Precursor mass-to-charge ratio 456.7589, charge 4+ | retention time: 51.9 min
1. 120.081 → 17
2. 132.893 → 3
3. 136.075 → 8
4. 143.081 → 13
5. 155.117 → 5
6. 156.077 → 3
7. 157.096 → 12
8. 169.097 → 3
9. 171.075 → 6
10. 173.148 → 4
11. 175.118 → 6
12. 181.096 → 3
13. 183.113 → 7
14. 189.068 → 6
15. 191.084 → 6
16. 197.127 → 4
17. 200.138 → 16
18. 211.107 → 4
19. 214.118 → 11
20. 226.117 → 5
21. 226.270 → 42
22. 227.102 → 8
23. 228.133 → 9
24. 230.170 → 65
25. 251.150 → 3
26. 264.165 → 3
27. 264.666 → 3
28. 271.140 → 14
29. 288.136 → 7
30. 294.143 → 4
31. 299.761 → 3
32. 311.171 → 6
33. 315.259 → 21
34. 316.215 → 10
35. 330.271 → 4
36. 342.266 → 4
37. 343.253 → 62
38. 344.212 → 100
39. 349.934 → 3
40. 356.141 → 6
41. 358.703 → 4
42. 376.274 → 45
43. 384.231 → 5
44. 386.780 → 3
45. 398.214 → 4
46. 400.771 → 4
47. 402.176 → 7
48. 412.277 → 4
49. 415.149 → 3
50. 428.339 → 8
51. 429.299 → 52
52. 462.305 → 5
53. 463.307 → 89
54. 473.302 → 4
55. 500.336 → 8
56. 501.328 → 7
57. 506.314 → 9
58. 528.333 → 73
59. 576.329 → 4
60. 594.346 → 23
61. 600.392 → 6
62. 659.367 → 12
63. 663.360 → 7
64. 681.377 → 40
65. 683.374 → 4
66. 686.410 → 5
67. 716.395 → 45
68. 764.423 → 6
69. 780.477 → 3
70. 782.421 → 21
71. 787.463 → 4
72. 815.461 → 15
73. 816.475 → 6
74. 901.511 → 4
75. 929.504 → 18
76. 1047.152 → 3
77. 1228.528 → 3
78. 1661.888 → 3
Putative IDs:
  [+229.1629]-NLAMGVNLTSMSK[+229.1629]: 99%
Molecular formula: C72[13C]8H140N18[15N]2O23S2; Precursor mass error: +0.8 ppm; Share of listed intensity explained: 65%; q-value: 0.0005; Observed mass: 1823.006 Da
Fragment matches:
y1+: 376.274
y2+: 463.307
y3+: 594.346
y4+: 681.377
y5+: 782.421
b1+: 344.212
b3+: 528.333
b4+: 659.367
b5+: 716.395
b6+: 815.461
b7+: 929.504
a1+: 316.215
a2+: 429.299
a3+: 500.336
a6+: 787.463
a7+: 901.511
int(GV): 157.096
int(MG): 189.068
int(NL-CO): 200.138
int(VN): 214.118
int(NL): 228.133
int(GVN): 271.140
int(MGV): 288.136
int(MGVN): 402.176
cleaved tag: 230.170

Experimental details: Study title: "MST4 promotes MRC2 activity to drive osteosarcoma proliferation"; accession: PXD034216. The sample analysed here came from Homo sapiens. Digested with trypsin. Spectra were recorded on Orbitrap Fusion using HCD fragmentation.